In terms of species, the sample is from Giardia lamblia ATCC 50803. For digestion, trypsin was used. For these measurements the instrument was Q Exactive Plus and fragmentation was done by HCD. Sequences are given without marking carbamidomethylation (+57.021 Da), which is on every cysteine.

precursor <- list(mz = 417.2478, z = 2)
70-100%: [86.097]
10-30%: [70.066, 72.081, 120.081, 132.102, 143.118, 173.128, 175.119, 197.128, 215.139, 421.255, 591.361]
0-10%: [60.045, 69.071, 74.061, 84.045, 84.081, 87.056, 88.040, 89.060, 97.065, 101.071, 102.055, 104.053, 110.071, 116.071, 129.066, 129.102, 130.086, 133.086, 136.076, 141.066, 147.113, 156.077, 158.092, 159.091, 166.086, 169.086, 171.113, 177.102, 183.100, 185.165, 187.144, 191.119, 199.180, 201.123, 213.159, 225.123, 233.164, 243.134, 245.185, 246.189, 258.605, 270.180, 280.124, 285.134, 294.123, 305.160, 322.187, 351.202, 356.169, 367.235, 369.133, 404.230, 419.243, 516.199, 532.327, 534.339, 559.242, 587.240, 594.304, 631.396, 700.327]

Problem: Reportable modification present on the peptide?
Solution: Modifications to report: none.

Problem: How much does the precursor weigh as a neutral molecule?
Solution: The value is 832.481 Da, the product of (m/z − 1.00728) and 2.

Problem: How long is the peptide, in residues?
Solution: Number of residues: 7.

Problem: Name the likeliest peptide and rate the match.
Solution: ELGIVFR
Assignment confidence: 0.98

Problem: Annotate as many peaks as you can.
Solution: imm. L/I (86.097), y3 (421.255), a2 (215.139), y5 (591.361), imm. F (120.081), int LG-CO (143.118), imm. V (72.081), y1 (175.119), y2 (322.187), b2-H2O (225.123), a1 (102.055), int LG (171.113), imm. E-H2O (84.045), int IV-CO (185.165), y2-NH3 (305.160), y4 (534.339), y1-NH3 (158.092), int IV (213.159), b2 (243.134), y3-NH3 (404.230), int GIV (270.180)

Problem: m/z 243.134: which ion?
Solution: m/z 243.134 is labelled b2, which refers to the first 2 residues (EL), charge 1+.

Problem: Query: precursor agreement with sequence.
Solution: The calculated value is m/z 417.2476, and the resulting error is +0.4 ppm.

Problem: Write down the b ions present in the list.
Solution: b2.